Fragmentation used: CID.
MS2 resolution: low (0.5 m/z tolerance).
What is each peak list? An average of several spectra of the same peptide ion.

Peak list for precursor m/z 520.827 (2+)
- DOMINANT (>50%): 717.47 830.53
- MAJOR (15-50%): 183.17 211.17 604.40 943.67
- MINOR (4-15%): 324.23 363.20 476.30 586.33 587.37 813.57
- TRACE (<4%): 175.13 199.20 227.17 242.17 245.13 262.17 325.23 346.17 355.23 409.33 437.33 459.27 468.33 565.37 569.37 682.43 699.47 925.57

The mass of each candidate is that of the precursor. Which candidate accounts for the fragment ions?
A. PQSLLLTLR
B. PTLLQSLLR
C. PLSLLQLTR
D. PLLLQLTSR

D.

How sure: 0.99
Interpreted peaks:
830.53  y7
717.47  y6
943.67  y8
604.40  y5
211.17  b2
183.17  a2
324.23  b3
476.30  y4
587.37  y5-17
586.33  y5-18
363.20  y3
813.57  y7-17
437.33  b4
699.47  y6-18
409.33  a4
175.13  y1
262.17  y2
925.57  y8-18
565.37  b5